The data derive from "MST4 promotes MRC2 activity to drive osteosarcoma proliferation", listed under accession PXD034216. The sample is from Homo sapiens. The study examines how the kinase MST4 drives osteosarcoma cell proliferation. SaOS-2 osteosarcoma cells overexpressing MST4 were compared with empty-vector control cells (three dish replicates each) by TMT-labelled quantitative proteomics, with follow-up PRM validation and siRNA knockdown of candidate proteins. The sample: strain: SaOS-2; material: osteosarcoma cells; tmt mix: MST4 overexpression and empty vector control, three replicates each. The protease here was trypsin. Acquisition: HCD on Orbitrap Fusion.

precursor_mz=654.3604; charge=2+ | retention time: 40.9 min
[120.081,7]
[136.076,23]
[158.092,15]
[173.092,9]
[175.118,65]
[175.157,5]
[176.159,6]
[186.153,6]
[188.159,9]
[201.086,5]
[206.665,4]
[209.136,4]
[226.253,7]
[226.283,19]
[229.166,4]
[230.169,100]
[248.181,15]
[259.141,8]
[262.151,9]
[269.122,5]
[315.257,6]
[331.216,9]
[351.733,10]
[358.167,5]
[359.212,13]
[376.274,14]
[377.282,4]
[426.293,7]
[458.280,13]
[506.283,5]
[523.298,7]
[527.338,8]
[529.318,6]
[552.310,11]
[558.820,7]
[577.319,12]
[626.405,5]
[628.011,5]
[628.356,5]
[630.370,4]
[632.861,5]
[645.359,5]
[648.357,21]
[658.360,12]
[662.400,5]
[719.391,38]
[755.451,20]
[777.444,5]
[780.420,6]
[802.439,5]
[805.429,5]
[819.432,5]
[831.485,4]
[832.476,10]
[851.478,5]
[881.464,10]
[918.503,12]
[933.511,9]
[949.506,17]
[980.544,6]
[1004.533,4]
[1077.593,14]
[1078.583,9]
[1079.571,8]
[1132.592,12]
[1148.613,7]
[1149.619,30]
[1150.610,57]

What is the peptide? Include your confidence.
(tmt)-EFAAALTAER (99%)

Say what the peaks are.
F immonium (120.081), y1-NH3 (158.092), y1 (175.118), cleaved tag (230.169), a1 (331.216), y3-NH3 (358.167), b1 (359.212), b2 (506.283), b3 (577.319), p-H2O^2 (645.359), b4 (648.357), b5 (719.391), y8 (802.439), b6 (832.476), y9 (949.506)